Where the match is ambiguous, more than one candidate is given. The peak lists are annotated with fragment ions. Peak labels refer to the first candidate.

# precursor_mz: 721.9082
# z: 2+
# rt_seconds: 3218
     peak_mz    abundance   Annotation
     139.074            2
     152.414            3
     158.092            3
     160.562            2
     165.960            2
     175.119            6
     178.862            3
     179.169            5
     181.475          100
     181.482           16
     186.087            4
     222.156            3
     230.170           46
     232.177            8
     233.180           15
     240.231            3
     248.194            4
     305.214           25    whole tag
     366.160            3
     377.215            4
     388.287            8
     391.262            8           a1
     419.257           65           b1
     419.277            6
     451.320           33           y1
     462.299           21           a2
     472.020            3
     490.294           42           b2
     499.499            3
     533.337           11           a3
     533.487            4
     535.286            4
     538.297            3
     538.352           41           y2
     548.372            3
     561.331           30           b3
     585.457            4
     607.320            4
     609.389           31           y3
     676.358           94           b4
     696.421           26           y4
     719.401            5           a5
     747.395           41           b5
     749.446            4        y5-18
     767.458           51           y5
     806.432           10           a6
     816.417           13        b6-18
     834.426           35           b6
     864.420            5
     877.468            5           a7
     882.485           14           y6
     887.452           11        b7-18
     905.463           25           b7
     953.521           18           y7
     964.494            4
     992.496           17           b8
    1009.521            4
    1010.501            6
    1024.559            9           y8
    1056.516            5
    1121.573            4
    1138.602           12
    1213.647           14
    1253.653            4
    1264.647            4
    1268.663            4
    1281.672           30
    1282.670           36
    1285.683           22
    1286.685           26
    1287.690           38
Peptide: (+304.21)-NAAN(+0.98)ASASK(+304.21) (prob. 0.99)
Modifications: a TMTpro tag on the N-terminus, deamidation on N4 and a TMTpro tag on K9; Theoretical neutral mass: 1441.8022 Da; Precursor mass error: -0.2 ppm; Intensity explained: 58%; Bond coverage: 8 of 8; Precursor neutral mass: 1441.802 Da

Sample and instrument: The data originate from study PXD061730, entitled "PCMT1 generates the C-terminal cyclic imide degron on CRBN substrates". Species in the dataset: Homo sapiens and Mus musculus. Experimental condition: run type: fraction series; material: hippocampus; tmt channels: wild type and Crbn knockout mice (4 each); fraction: 7. Digestion protease: trypsin. MS/MS on Orbitrap Eclipse, fragmentation by HCD.